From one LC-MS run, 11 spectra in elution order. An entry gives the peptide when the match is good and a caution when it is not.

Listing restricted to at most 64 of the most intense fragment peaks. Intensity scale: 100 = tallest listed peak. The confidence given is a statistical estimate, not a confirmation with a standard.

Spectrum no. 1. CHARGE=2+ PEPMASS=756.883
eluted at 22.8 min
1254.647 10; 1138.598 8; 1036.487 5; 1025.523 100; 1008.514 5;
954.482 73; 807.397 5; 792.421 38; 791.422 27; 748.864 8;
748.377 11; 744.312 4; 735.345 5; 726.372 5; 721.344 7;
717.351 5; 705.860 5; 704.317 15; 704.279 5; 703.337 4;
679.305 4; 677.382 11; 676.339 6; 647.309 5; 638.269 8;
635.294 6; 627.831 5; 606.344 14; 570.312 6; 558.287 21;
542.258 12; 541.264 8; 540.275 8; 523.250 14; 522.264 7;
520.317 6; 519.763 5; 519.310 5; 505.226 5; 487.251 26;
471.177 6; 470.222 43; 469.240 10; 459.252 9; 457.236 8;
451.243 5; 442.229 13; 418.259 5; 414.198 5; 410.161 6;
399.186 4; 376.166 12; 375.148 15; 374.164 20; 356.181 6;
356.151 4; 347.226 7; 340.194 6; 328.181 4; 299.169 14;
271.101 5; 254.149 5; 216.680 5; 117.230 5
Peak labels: y3 +TVK at 347.226, y4 +A at 418.259, y5 +T at 519.310, y6 +S at 606.344, y7 +A at 677.382, y8 +N at 791.422, y9 +Y at 954.482, y10 +A at 1025.523, y11 +I at 1138.598, y14(2+) +SAN at 705.860, b4 at 374.164, b5 +I at 487.251, b6 +A at 558.287, b7 +Y at 721.344, y10-NH3 at 1008.514, b4-H2O at 356.151, b5-H2O at 469.240, b5-NH3 at 470.222, b6-H2O at 540.275, b6-NH3 at 541.264, b7-H2O at 703.337, b7-NH3 at 704.317, a5 at 459.252, ANI internal at 299.169, y5 M+1 at 520.317, y8 M+1 at 792.421
Putative IDs: {"TSANIAYNASTATVK isolated at M+1": "good"}
Molecular formula: C64H106N18O24
Theoretical neutral mass: 1510.7627 Da
Intensity explained: 66%

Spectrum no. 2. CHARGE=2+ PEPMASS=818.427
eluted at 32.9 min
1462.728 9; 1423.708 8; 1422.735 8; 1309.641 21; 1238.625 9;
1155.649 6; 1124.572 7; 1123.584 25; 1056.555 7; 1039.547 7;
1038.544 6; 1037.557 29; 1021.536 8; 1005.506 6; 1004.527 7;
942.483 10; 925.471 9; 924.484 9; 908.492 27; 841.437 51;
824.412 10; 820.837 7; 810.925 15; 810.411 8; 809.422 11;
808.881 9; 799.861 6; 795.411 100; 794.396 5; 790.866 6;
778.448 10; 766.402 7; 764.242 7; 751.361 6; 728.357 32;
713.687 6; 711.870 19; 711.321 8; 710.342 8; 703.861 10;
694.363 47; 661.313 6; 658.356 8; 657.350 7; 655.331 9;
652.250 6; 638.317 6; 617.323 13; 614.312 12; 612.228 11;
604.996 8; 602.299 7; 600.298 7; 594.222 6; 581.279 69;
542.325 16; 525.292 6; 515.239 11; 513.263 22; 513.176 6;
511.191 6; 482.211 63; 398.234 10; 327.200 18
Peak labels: y3 +C(triox)RR at 482.211, y4 +V at 581.279, y5 +I at 694.363, y6 +T at 795.411, y7 +L at 908.492, y9 +SQ at 1123.584, y10 +D at 1238.625, y11 +A at 1309.641, y11(2+) at 655.331, y12 +L at 1422.735, y12(2+) at 711.870, b3 +NVL at 327.200, b4 +A at 398.234, b5 +D at 513.263, b6 +S at 600.298, b7 +Q at 728.357, b8 +L at 841.437, b9 +T at 942.483, b7-H2O at 710.342, b7-NH3 at 711.321, b8-NH3 at 824.412, b9-H2O at 924.484, b9-NH3 at 925.471, b10-H2O at 1037.557, b10-NH3 at 1038.544, precursor-H2O(2+) at 809.422, b10-NH3 M+1 at 1039.547
Putative IDs: {"NVLADSQLTIVC(triox)RR": "good"}
Molecular formula: C66H118N22O24S
Theoretical neutral mass: 1634.8410 Da
Intensity explained: 69%

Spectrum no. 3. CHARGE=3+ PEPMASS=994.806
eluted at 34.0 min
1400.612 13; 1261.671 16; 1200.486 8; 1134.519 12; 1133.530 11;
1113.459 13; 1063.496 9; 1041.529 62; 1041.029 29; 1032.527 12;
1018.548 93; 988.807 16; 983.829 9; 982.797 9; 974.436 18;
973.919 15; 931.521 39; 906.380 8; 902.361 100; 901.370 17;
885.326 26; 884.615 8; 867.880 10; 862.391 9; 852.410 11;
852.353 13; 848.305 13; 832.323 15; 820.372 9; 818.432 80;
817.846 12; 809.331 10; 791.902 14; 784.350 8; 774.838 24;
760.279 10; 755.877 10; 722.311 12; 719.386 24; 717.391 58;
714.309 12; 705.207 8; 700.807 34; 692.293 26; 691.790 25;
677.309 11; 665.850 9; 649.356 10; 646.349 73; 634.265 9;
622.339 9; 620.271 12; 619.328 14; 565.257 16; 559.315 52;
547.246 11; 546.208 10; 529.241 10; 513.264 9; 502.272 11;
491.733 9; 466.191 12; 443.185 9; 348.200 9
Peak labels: y7 at 559.315, y8 +S at 646.349, y9 +A at 717.391, y10 +T at 818.432, y11 +L at 931.521, y12 +S at 1018.548, y15 +GSV at 1261.671, y18(2+) +FSS at 791.902, y24(2+) at 1041.029, b7 at 546.208, b11 at 902.361, b14 +PGG at 1113.459, b15 +S at 1200.486, b17 +TV at 1400.612, y15-H2O(2+) at 622.339, y16-H2O(2+) at 665.850, y24-NH3(2+) at 1032.527, b11-NH3 at 885.326, precursor-H2O(3+) at 988.807, y24(2+) M+1 at 1041.529
Putative IDs: {"AAGSSN(deam)GNNGAPGGSTVFSSGSVSLTASGGAAGVK": "tentative", "AAGSSNGNN(deam)GAPGGSTVFSSGSVSLTASGGAAGVK": "speculative"}
The fragments leave the site open.

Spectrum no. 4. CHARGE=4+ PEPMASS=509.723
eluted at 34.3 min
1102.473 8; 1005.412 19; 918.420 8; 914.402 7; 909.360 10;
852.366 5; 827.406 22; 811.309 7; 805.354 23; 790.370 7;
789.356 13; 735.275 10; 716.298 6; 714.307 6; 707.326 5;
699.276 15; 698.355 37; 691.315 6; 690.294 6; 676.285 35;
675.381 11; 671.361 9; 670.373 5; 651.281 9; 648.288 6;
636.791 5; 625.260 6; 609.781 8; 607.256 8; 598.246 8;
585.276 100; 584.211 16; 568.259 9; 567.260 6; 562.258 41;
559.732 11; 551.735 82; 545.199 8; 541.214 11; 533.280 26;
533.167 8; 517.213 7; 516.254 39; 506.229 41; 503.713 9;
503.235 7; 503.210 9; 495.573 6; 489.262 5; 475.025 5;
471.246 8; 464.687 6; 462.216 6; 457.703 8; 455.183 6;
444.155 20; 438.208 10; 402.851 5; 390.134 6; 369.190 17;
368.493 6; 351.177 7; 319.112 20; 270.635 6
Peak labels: -
Putative IDs: unknown

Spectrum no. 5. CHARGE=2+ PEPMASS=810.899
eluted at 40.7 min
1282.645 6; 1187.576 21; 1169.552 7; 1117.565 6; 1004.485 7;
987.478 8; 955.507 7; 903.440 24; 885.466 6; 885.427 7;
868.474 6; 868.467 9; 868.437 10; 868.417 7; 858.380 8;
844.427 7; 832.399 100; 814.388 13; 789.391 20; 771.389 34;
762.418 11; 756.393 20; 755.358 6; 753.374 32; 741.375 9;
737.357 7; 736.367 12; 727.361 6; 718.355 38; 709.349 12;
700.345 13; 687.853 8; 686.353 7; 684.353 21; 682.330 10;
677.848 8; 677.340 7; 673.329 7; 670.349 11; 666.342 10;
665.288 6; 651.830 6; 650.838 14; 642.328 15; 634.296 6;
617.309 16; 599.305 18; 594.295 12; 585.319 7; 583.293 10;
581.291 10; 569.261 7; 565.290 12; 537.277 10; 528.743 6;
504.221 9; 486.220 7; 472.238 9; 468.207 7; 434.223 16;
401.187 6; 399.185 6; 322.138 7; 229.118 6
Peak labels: y5 at 434.223, y7 +AE at 634.296, y9 +PT at 832.399, y10 +A at 903.440, y11 +T at 1004.485, y12 +L at 1117.565, b2 +DL at 229.118, b5 +TSS at 504.221, b6 +L at 617.309, b7 +T at 718.355, b8 +A at 789.391, b10 +PT at 987.478, b12 +AE at 1187.576, y9-H2O at 814.388, y10-H2O at 885.427, b4-H2O at 399.185, b5-H2O at 486.220, b6-H2O at 599.305, b7-H2O at 700.345, b8-H2O at 771.389, b9-H2O at 868.437, b12-H2O at 1169.552, b13-H2O at 1282.645
Putative IDs: {"DLTSSLTAPTAELASGS": "good"}
Molecular formula: C67H113N17O29
Theoretical neutral mass: 1619.7890 Da
Intensity explained: 50%

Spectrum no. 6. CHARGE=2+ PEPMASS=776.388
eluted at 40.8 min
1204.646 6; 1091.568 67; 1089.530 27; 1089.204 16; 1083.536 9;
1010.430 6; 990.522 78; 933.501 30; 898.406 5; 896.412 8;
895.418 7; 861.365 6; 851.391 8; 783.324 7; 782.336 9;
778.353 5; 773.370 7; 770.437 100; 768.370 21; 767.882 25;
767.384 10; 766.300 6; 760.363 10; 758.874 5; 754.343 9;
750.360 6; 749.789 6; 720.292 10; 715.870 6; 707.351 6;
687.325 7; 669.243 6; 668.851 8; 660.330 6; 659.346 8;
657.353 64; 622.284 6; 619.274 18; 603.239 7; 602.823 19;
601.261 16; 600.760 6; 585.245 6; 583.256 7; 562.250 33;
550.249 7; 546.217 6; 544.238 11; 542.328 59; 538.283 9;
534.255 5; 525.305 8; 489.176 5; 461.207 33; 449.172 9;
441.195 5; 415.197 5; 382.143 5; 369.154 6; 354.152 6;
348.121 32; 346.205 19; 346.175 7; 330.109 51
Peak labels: y3 +QAK at 346.205, y5 +PV at 542.328, y6 +D at 657.353, y7 +L at 770.437, y8 +Y at 933.501, y9 +G at 990.522, y10 +T at 1091.568, y11 +L at 1204.646, b3 +DTM at 348.121, b4 +L at 461.207, b5 +T at 562.250, b6 +G at 619.274, b7 +Y at 782.336, b8 +L at 895.418, y5-NH3 at 525.305, y12-H2O(2+) at 659.346, b3-H2O at 330.109, b5-H2O at 544.238, b6-H2O at 601.261, a5 at 534.255, a7 at 754.343, precursor-H2O(2+) at 767.384
Putative IDs: {"DTMLTGYLDPVQAK": "fair"}

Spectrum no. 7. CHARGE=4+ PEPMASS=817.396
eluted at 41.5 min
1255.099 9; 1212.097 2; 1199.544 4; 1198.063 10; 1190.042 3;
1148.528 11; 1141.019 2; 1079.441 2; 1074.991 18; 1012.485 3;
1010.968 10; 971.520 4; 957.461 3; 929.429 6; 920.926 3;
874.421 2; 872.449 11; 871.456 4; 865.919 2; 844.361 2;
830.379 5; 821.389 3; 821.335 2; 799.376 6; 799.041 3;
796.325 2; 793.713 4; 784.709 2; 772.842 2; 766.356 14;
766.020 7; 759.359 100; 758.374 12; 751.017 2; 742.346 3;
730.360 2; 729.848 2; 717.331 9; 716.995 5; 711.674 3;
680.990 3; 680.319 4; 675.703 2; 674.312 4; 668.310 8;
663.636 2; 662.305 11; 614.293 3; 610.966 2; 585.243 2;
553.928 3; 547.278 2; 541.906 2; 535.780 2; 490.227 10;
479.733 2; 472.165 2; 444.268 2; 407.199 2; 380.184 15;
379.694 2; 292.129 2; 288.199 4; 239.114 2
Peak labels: y2 +IR at 288.199, y5 +GSD at 547.278, y6 +N(deam) at 662.305, y7 +P at 759.359, y7(2+) at 380.184, y8 +I at 872.449, y9 +V at 971.520, y21(2+) at 1212.097, b2 +HT at 239.114, b10 at 957.461, b11(2+) +L at 535.780, b16(2+) at 830.379, b16(3+) at 553.928, b18(2+) +PT at 929.429, b19(2+) +Y at 1010.968, b19(3+) at 674.312, b20(2+) +Q at 1074.991, b20(3+) at 716.995, b21(2+) +F at 1148.528, b21(3+) at 766.020, b22(2+) +V at 1198.063, b22(3+) at 799.041, y7-NH3 at 742.346, b16-H2O(2+) at 821.389, YQ internal at 292.129, PN(deam)GSD internal at 472.165, PTYQ internal at 490.227, b20(3+) M+1 at 717.331, b21(3+) M+1 at 766.356, b22(3+) M+1 at 799.376
Putative IDs: {"HTGTASTSTLLSYHDSPTYQFVIPN(deam)GSDIR": "good"}
Molecular formula: C143H216N38O50
Theoretical neutral mass: 3265.5528 Da
Intensity explained: 73%

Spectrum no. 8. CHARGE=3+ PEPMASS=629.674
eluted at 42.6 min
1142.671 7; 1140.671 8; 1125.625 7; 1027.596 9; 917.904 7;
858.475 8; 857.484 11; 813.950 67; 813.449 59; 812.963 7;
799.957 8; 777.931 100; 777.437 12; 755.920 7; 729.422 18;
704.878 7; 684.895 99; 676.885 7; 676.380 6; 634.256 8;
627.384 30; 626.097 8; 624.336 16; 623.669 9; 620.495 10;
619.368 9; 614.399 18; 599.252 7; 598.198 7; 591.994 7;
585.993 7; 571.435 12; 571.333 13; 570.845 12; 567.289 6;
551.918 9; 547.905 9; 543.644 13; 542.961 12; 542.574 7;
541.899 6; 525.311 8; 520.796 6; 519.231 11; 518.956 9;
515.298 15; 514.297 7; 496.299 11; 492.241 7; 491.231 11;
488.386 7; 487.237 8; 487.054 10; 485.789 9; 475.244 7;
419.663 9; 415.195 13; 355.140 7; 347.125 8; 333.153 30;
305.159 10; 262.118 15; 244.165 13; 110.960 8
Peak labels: y2 +PK at 244.165, y5 +NKK at 614.399, y6 +N(deam) at 729.422, y7 +Q at 857.484, y8(2+) +I at 485.789, y9 +G at 1027.596, y9(2+) at 514.297, y10 +L at 1140.671, y10(2+) at 570.845, y11(2+) +I at 627.384, y12(2+) +D at 684.895, y13(2+) +W at 777.931, y14(2+) +A at 813.449, b3 +GGF at 262.118, b4 +A at 333.153, b5 +W at 519.231, b6 +D at 634.256, y12-NH3(2+) at 676.380, a4 at 305.159, precursor-H2O(3+) at 623.669, WDI internal at 415.195, y12-NH3(2+) M+1 at 676.885, y14(2+) M+1 at 813.950
Putative IDs: {"GGFAWDILGIQN(deam)NKKPK": "good"}
Molecular formula: C87H135N23O24
Theoretical neutral mass: 1886.0050 Da
Intensity explained: 61%

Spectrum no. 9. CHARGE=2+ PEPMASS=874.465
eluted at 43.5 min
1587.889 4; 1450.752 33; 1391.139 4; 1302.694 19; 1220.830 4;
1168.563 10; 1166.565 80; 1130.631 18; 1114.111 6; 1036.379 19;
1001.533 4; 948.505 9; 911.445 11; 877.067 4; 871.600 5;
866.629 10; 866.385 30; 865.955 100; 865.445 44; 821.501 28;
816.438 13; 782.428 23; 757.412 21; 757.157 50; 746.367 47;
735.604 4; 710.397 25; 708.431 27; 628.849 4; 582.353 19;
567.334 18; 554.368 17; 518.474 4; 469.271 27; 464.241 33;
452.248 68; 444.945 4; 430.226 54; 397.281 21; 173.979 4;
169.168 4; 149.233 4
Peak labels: y4 at 430.226, y8 at 746.367, y12 at 1166.565, b5 at 469.271, b6 +I at 582.353, b12 at 1130.631, b5-NH3 at 452.248, b9-H2O at 821.501, precursor-H2O(2+) at 865.445, precursor-NH3(2+) at 865.955, LGLI internal at 397.281
Putative IDs: {"QGLGLIGSLYGASTPEGK": "tentative"}

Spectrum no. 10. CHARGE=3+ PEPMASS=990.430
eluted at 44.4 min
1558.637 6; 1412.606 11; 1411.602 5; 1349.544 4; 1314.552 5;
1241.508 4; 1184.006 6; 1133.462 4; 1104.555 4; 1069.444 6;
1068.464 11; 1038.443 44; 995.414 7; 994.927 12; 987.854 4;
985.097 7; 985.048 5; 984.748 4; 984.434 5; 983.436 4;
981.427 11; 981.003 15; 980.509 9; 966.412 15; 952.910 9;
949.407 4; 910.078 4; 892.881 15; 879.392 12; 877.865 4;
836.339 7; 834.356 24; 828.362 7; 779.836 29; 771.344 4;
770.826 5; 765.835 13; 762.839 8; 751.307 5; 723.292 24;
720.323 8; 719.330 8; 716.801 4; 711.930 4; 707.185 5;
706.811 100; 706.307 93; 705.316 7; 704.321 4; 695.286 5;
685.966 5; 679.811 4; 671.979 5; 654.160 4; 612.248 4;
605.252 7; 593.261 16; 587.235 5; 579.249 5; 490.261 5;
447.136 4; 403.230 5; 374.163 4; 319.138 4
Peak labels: y3 +EVR at 403.230, y4 +S at 490.261, y7 +GGD at 719.330, y8 +D at 834.356, y9 +F at 981.427, y10 +G at 1038.443, y11(2+) +F at 593.261, y12 +E at 1314.552, y13 +P at 1411.602, y13(2+) at 706.307, y14(2+) +L at 762.839, y16(2+) +DD at 877.865, y21(2+) at 1133.462, b5 at 605.252, b6 +V at 704.321, b13(2+) at 723.292, b14 +L at 1558.637, b14(2+) at 779.836, b15(2+) +P at 828.362, b16(2+) +E at 892.881, b17(2+) +F at 966.412, b18(2+) +G at 994.927, b19(2+) +F at 1068.464, b5-H2O at 587.235, b14-H2O(2+) at 770.826, precursor-H2O(3+) at 984.434, precursor-NH3(3+) at 984.748, SEDD internal at 447.136, y13(2+) M+1 at 706.811
Putative IDs: {"TGW(diox)DLVGHTSEDDLPEFGFDGGDSEVR": "good"}
Molecular formula: C127H181N33O50
Theoretical neutral mass: 2968.2635 Da
Intensity explained: 70%

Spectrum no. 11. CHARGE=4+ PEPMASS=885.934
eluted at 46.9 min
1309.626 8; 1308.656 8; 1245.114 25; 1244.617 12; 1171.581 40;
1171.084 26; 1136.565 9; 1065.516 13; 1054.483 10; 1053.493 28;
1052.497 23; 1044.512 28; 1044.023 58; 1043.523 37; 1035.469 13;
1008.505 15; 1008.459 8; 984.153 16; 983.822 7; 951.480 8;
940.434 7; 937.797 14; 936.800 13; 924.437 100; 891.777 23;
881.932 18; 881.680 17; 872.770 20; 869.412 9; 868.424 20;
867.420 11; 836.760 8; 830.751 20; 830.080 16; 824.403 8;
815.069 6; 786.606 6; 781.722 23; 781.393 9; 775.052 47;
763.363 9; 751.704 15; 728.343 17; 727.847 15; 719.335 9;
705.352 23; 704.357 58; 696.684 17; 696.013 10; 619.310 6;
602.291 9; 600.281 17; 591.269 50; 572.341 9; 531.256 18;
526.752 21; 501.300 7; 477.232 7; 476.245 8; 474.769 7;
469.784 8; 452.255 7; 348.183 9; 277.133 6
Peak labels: y3 +SNK at 348.183, y4 +Q at 476.245, y5 +D at 591.269, y6 +L at 704.357, y7 +Y at 867.420, y8 +G at 924.437, y9 +Q at 1052.497, y9(2+) at 526.752, y10(2+) +F at 600.281, y13(2+) +PSA at 727.847, y14(2+) +A at 763.363, b5 at 501.300, b6 +A at 572.341, b9(2+) +IAM(ox) at 452.255, b21(2+) at 1043.523, b21(3+) at 696.013, b24(2+) +PSA at 1171.084, b25(2+) +F at 1244.617, b25(3+) at 830.080, b26(2+) +Q at 1308.656, b26(3+) at 872.770, b27(3+) +G at 891.777, b29(3+) +YL at 983.822, y9-NH3 at 1035.469, y13-NH3(2+) at 719.335, PSAFQ internal at 531.256, y13(2+) M+1 at 728.343, y7 M+1 at 868.424, b29(3+) M+1 at 984.153, b21(2+) M+1 at 1044.023, y9 M+1 at 1053.493, b24(2+) M+1 at 1171.581, b25(2+) M+1 at 1245.114
Putative IDs: {"TKVATAIAM(ox)AFDNAALHGTNAPSAFQGYLDQSNK isolated at M+1": "fair", "TKVATAIAM(ox)AFDN(deam)AALHGTNAPSAFQGYLDQSNK": "speculative"}
The extra dalton could be deamidation or an isotope peak.

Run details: Sample: Mycobacterium phage Bxb1. Pelleted phage particles lysed in 5% SDS/TEAB, S-trap trypsin digestion, desalting; nanoElute 2 with Aurora C18 column, 60 min gradient, timsTOF Pro 2 DDA-PASEF. Conditions of this sample: material: purified phage particles; extract: SDS lysate, S-trap tryptic digest. The proteins underwent trypsin digestion. Analysis was carried out on timsTOF Pro 2.